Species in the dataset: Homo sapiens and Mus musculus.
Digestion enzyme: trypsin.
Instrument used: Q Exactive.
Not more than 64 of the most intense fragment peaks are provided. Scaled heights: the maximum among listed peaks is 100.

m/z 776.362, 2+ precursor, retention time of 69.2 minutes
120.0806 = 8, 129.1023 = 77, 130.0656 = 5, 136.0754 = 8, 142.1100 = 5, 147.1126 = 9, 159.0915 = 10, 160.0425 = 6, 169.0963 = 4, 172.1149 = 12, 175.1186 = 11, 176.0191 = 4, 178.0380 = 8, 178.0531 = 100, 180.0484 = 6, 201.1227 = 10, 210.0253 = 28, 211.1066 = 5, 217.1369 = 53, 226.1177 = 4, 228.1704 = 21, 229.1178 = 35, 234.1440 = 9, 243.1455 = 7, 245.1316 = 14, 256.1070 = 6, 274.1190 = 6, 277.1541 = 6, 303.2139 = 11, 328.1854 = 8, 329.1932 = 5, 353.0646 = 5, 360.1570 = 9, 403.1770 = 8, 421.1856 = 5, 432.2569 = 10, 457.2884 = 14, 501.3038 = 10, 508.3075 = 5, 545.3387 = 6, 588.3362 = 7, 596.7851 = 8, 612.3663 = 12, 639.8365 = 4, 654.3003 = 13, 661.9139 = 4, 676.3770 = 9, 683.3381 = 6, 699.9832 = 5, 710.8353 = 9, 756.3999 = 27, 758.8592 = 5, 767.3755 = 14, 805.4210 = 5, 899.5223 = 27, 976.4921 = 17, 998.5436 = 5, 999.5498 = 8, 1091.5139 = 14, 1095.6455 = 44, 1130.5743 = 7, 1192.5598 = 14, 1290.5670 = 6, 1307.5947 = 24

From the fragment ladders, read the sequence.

Precursor: m/z 776.362; charge: 2+; neutral mass: 1550.709 Da.

y series, C-terminal end first, starting from the mass of water plus a proton (19.018):
y1 175.1186: +156.1008 = R
y2 303.2139: +128.0953 = K
y3 432.2569: +129.0430 = E
y4 545.3387: +113.0818 = L/I
y5 676.3770: +131.0383 = M
y6 805.4210: +129.0440 = E
y8 976.4921: +171.0711 = perhaps G + N (order unknown)
y9 1091.5139: +115.0218 = D
y10 1192.5598: +101.0459 = T
y11 1307.5947: +115.0349 = D
Going from the last y ion to the whole peptide (MH+): 244.12 = perhaps F + P, or L/I + M (order unknown)

With a proton (1.007) as the starting point, the b ladder from the N-terminus reads:
b2 245.1316: +244.1243 = perhaps F + P, or L/I + M (order unknown)
b3 360.1570: +115.0254 = D

Sequence with mass gaps: [244.1243]DTD[171.0711]EMLEKR. Read L as L or I.

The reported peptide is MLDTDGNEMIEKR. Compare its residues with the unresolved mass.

244.1243 Da is ML, whose residues add up to 244.125.
171.0711 Da is GN, whose residues add up to 171.064.
Its calculated mass is 1550.707 Da, and the precursor gives 1550.709.

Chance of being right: 99%
Fragment annotation:
m/z 175.1186: y1
m/z 303.2139: y2
m/z 432.2569: y3
m/z 545.3387: y4
m/z 676.3770: y5
m/z 805.4210: y6
m/z 976.4921: y8
m/z 1091.5139: y9
m/z 1192.5598: y10
m/z 596.7851: y10^2
m/z 1307.5947: y11
m/z 654.3003: y11^2
m/z 710.8353: y12^2
m/z 245.1316: b2
m/z 360.1570: b3
m/z 1290.5670: y11-NH3
m/z 217.1369: a2
Likely also present: WSFMNKPSDGRPK, 2+, precursor 775.38. Ions: y1 147.1126, b2 274.1190, b3 421.1856, y4 457.2884, y7 756.3999, y9 998.5436